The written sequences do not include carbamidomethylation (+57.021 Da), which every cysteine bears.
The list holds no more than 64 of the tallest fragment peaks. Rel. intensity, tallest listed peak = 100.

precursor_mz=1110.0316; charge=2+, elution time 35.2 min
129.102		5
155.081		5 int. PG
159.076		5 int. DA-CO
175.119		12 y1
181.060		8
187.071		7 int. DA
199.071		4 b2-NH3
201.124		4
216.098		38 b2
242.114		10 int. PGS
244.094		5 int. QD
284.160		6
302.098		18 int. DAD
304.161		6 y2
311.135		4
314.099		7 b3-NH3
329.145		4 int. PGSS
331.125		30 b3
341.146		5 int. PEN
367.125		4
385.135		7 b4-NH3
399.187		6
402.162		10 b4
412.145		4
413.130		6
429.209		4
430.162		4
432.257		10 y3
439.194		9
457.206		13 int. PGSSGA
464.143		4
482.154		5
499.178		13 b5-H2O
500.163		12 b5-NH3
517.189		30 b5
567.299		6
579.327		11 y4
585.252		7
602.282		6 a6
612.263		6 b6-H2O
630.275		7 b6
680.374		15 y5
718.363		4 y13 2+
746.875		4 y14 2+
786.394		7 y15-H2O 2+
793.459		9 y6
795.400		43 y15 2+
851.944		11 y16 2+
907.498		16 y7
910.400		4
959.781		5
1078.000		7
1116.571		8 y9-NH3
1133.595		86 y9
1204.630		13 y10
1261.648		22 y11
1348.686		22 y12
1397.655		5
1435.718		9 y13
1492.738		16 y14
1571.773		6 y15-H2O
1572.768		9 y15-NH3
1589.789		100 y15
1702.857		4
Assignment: SQDADLPGSSGAPENLTFKER
P(correct): 99%
Precursor error: -0.7 ppm
Matched intensity: 86%
Bond coverage: 18 of 20
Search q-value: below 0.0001
Organism: Mus musculus
Precursor neutral mass: 2218.049 Da
Order taken from the database: S1-Q2, P13-E14

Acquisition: Sampled organism(s): Mus musculus. Recorded for this sample: material: keratinocytes; genotype: Cre-inducible TurboID-MAP3K1 transgenic. Proteolysis: trypsin. How were the spectra acquired? On Orbitrap Eclipse, using HCD.